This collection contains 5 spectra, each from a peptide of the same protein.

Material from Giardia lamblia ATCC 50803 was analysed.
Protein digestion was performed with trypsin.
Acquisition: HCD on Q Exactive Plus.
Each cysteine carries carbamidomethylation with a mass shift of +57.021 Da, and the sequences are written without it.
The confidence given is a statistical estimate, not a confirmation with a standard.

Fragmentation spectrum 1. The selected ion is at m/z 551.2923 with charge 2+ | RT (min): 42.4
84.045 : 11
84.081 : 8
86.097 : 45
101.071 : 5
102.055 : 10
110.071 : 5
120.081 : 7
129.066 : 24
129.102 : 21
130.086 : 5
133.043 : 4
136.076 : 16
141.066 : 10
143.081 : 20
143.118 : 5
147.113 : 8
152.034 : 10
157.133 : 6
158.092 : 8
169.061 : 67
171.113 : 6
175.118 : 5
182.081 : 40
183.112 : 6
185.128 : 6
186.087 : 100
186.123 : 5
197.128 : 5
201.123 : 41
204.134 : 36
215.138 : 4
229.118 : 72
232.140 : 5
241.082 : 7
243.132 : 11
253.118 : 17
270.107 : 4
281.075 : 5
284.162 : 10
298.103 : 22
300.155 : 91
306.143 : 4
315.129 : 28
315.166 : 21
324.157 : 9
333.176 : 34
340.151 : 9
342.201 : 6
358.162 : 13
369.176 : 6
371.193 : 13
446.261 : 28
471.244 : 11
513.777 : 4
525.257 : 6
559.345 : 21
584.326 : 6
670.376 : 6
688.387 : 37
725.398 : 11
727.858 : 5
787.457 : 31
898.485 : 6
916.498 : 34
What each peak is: {"immonium E-H2O": 84.045, "immonium K-NH3": 84.081, "immonium L/I": 86.097, "immonium Q": 101.071, "immonium E": 102.055, "y1-H2O": 129.102, "y1-NH3": 130.086, "y1": 147.113, "a2": 158.092, "b2-NH3": 169.061, "b2": 186.087, "y2-H2O": 186.123, "internal EV-CO": 201.123, "y2": 204.134, "internal EI-CO": 215.138, "internal EV": 229.118, "internal EI": 243.132, "b3-NH3": 298.103, "internal IEG": 300.155, "b3": 315.129, "y3-H2O": 315.166, "y3": 333.176, "internal EVE-H2O": 340.151, "internal VEI": 342.201, "internal EVE": 358.162, "y4": 446.261, "internal EVEI": 471.244, "y9-H2O++": 513.777, "y5": 559.345, "y6-H2O": 670.376, "y6": 688.387, "y7": 787.457, "y8-H2O": 898.485, "y8": 916.498}
Possible sequences:
1. GQEVEIIEGK: very high

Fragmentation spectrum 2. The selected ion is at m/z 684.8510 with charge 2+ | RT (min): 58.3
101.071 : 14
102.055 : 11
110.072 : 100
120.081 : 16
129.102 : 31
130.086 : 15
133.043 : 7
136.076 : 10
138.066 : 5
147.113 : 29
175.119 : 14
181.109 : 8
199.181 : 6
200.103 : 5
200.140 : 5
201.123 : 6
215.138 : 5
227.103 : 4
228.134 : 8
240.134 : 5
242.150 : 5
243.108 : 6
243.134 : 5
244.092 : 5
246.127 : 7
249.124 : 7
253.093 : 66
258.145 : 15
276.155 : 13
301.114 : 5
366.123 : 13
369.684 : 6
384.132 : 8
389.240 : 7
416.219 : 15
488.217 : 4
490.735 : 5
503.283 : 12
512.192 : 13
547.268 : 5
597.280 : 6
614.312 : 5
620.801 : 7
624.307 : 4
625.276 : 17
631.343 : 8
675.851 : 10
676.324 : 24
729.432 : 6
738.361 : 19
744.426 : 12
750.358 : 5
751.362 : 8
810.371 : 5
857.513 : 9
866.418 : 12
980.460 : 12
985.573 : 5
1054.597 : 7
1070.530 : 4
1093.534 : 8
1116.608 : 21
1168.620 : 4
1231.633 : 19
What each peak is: {"immonium Q": 101.071, "immonium E": 102.055, "immonium H": 110.072, "y1-H2O": 129.102, "y1-NH3": 130.086, "y1": 147.113, "internal NL-CO": 200.140, "internal LE-CO": 215.138, "internal NL": 228.134, "internal QL": 242.150, "internal QN": 243.108, "internal LE": 243.134, "b2": 253.093, "y2-H2O": 258.145, "y2": 276.155, "b3-H2O": 366.123, "b6++": 369.684, "b3": 384.132, "y3": 389.240, "internal DMQL": 488.217, "b8++": 490.735, "y4": 503.283, "b4": 512.192, "a5": 597.280, "y5-NH3": 614.312, "b5": 625.276, "y5": 631.343, "precursor-H2O++": 675.851, "b6": 738.361, "y6": 744.426, "y7": 857.513, "b7": 866.418, "b8": 980.460, "y8": 985.573, "y9": 1116.608, "y10": 1231.633}
Possible sequences:
1. HDMQLLQNLEK: very high

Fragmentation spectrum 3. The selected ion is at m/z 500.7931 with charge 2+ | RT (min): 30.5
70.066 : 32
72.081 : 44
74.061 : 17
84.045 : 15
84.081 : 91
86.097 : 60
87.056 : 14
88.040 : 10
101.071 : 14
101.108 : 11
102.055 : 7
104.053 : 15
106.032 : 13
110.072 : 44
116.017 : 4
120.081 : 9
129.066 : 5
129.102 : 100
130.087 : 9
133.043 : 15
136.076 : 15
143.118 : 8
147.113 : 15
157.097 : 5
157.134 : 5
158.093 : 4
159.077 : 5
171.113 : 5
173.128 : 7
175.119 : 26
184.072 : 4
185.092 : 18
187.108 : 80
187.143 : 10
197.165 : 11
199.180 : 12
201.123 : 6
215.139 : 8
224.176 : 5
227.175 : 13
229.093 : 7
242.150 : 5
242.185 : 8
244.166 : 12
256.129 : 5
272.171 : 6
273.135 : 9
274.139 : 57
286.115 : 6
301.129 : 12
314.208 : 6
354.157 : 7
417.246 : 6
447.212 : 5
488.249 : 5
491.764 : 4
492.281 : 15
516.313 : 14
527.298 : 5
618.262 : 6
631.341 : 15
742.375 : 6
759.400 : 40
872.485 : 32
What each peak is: {"immonium V": 72.081, "immonium E-H2O": 84.045, "immonium K-NH3": 84.081, "immonium L/I": 86.097, "immonium D": 88.040, "immonium Q": 101.071, "a1": 101.108, "immonium E": 102.055, "y1-NH3": 158.093, "y1": 175.119, "b2-H2O": 224.176, "b2": 242.185, "y3": 417.246, "precursor-NH3++": 492.281, "y4": 516.313, "y5": 631.341, "y6-NH3": 742.375, "y6": 759.400, "y7": 872.485}
Possible sequences:
1. KLQDVIER: very high

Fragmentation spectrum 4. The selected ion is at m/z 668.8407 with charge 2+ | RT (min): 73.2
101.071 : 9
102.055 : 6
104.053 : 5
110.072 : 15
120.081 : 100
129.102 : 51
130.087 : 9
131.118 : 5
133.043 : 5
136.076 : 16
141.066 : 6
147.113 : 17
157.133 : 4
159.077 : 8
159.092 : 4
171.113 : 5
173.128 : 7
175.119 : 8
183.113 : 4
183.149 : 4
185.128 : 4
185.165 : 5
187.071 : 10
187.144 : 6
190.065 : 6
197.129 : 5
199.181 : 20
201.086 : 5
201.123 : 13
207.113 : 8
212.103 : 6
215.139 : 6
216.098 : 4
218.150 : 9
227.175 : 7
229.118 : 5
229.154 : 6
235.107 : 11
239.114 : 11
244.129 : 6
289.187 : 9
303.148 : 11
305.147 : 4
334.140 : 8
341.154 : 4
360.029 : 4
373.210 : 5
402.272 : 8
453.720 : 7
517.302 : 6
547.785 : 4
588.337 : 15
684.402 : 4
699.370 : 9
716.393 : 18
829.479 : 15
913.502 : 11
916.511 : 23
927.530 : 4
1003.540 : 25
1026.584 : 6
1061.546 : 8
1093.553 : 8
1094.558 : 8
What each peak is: {"immonium Q": 101.071, "immonium F": 120.081, "y1-H2O": 129.102, "y1-NH3": 130.087, "y1": 147.113, "internal LA-CO": 157.133, "a2": 159.077, "internal LA": 185.128, "b2": 187.071, "y2-NH3": 201.123, "internal FS-CO": 207.113, "y2": 218.150, "internal DL": 229.118, "internal FS": 235.107, "y3": 289.187, "b3": 334.140, "y4": 402.272, "y5": 517.302, "y6": 588.337, "y7-NH3": 699.370, "y7": 716.393, "y8": 829.479, "y9": 916.511, "y10": 1003.540}
Possible sequences:
1. ADFSSLQADLAAK: very high

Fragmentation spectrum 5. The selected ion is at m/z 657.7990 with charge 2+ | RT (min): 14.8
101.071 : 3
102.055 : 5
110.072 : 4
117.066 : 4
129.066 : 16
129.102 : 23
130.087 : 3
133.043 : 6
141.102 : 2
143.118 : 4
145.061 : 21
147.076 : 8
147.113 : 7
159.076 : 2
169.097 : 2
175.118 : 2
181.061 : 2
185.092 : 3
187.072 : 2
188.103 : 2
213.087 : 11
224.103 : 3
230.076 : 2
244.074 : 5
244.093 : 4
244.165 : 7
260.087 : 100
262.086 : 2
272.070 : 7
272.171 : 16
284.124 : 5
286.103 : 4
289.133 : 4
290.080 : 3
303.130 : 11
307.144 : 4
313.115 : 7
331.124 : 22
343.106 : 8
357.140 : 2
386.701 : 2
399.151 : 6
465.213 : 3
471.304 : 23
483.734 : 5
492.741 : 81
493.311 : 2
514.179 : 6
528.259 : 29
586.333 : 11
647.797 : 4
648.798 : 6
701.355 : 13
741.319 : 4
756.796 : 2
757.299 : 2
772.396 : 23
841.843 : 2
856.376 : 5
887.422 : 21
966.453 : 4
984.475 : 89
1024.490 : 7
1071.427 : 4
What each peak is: {"a2": 117.066, "y1-H2O": 129.102, "y1-NH3": 130.087, "internal AP-CO": 141.102, "b2": 145.061, "y1": 147.113, "internal DA-CO": 159.076, "internal AP": 169.097, "internal PD-CO": 185.092, "internal DA": 187.072, "internal PD": 213.087, "internal GDA": 244.093, "y2": 244.165, "b3": 260.087, "internal DAP": 284.124, "a4": 303.130, "b4-H2O": 313.115, "b4": 331.124, "y7++": 386.701, "internal DAPD": 399.151, "y4": 471.304, "y9-H2O++": 483.734, "y9++": 492.741, "internal PDADD": 514.179, "y10++": 528.259, "y5": 586.333, "precursor-H2O++": 648.798, "y6": 701.355, "y7": 772.396, "y8": 887.422, "y9": 984.475, "b11": 1071.427}
Possible sequences:
1. SGDAPDADDARPK: very high

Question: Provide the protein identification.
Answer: Uncharacterized protein (GL50803_0010167, A8B3P4, Giardia intestinalis).

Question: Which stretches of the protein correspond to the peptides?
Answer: ADFSSLQADLAAK (98-110), GQEVEIIEGK (528-537), HDMQLLQNLEK (842-852), SGDAPDADDARPK (961-973), KLQDVIER (1035-1042).

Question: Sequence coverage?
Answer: 5% (55 of 1190 residues).